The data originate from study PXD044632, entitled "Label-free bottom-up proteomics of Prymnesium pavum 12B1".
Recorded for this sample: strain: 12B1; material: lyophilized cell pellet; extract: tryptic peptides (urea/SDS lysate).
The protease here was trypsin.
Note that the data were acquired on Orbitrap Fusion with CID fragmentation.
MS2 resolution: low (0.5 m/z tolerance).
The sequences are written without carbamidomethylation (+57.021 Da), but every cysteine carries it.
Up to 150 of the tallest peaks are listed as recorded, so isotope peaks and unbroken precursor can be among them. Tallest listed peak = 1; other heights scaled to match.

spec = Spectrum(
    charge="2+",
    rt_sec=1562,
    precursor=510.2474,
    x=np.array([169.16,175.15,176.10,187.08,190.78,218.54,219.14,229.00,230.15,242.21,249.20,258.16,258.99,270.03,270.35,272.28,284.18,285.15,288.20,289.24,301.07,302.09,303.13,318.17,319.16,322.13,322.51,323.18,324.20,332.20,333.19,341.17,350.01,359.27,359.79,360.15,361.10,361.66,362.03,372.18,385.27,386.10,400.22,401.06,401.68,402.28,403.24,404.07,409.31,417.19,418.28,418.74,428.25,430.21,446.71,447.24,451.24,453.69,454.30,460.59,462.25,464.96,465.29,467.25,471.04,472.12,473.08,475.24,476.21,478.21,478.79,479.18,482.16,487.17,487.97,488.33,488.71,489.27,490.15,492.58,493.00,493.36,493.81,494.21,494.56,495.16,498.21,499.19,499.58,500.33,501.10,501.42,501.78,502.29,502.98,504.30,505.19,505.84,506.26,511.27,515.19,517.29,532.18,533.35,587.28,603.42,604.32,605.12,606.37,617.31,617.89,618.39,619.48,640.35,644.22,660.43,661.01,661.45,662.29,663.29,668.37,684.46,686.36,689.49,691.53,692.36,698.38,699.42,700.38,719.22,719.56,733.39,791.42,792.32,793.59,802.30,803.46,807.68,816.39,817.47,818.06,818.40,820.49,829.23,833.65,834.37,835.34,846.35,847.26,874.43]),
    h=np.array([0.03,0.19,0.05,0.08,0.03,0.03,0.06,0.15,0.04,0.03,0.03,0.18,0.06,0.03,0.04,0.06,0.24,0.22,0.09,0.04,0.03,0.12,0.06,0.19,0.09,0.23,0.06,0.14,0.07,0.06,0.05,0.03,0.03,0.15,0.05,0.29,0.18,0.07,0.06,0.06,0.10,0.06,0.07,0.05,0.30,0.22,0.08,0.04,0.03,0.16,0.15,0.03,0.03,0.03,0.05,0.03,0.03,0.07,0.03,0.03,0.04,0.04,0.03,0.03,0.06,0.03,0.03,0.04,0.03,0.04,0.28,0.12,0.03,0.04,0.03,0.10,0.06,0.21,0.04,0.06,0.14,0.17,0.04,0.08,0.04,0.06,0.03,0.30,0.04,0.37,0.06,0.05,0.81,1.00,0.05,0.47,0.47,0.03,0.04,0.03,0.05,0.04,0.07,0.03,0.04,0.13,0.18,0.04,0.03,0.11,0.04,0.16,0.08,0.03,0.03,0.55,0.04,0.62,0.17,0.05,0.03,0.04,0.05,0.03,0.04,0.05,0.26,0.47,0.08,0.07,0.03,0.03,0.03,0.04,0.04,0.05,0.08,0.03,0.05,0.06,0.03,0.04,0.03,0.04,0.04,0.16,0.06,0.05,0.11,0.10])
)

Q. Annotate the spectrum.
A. 229.00 b3 | 318.17 y3 | 360.15 b4 | 417.19 y4 or b5 | 499.19 b6-NH3 | 504.30 y5 | 603.42 y6 | 660.43 y7 | 791.42 y8 | 816.39 b9

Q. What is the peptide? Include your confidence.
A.
1. GGNMGVSVNGK	0.99

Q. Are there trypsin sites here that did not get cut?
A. Count: 0.